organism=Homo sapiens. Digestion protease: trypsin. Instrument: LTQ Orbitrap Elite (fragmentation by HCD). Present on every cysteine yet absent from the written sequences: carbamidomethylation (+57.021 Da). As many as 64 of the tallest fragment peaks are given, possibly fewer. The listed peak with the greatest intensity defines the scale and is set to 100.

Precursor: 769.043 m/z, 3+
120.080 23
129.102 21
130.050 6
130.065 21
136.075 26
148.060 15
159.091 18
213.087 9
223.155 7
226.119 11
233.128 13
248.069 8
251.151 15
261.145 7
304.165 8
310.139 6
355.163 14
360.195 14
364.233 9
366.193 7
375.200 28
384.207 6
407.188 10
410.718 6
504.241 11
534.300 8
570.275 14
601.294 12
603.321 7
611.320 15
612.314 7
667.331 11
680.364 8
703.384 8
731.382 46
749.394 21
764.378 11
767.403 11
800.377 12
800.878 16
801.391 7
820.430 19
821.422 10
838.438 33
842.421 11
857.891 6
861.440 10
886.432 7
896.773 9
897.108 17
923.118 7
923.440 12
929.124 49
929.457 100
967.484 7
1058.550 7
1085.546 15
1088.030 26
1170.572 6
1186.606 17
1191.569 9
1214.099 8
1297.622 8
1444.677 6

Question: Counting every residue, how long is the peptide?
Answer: Peptide length = 20 residues.

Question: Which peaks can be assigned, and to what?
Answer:
120.080: b2-NH3++
130.050: y1-H2O
148.060: y1
261.145: y2
310.139: internal PPD
355.163: internal PQE
366.193: b6++
407.188: internal PPPD
504.241: internal PPPPD
570.275: y5
601.294: internal PPPPPD
603.321: b5
667.331: y6
703.384: a6
731.382: b6
764.378: y7
861.440: y8
1085.546: b9
1297.622: b11
1444.677: b12

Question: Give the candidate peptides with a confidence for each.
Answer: VREAFQPQEPDFPPPPPDLE
Certainty: 99%